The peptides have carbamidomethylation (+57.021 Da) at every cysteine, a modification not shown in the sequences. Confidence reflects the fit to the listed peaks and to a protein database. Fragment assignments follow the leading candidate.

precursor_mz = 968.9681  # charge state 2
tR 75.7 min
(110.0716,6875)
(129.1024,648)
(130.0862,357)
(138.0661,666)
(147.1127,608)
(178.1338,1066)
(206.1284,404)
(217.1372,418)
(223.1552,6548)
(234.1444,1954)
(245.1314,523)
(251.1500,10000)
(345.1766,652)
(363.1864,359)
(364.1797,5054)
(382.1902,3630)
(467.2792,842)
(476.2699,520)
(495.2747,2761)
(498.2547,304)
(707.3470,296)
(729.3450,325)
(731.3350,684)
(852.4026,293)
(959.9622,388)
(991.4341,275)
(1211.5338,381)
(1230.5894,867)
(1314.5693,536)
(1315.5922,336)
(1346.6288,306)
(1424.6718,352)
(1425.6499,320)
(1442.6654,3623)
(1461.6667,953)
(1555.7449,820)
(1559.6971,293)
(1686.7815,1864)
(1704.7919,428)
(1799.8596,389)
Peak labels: 251.1500 b(2)+; 110.0716 imm(H); 223.1552 a(2)+; 364.1797 b(3)-H2O+; 382.1902 b(3)+; 1442.6654 y(12)+; 495.2747 b(4)+; 234.1444 y(2)+; 1686.7815 y(14)+; 1461.6667 b(12)+; 1230.5894 y(10)+; 467.2792 a(4)+; 1555.7449 y(13)+; 731.3350 b(12)++; 345.1766 y(3)-H2O+; 129.1024 y(1)-H2O+; 147.1127 y(1)+; 245.1314 internal-LM; 476.2699 y(4)+; 217.1372 internal-LM-CO; 1799.8596 y(15)+; 959.9622 p-H2O++; 363.1864 y(3)+; 130.0862 y(1)-NH3+; 1425.6499 y(12)-NH3+; 1346.6288 b(11)+; 707.3470 b(6)+; 852.4026 b(14)++
Candidate peptides:
1) HLMLPDFDLLEDIESK with a sodium ion in place of a proton (+21.982 Da) (unlocalised)	fairly high, 90%
Source protein: X-ray repair cross-complementing protein 5 (XRCC5, P13010)

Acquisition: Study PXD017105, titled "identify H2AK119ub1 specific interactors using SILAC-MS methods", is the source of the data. The sample comes from Homo sapiens. Experimental condition: strain: HEK293T; material: nuclear extract pull-down; extract: mononucleosome pull-down, in-gel digest; bait: H2AK119ub1 mononucleosome and unmodified H2A mononucleosome mixed. The peptides result from digestion with trypsin. Instrument and fragmentation method: Q Exactive, HCD.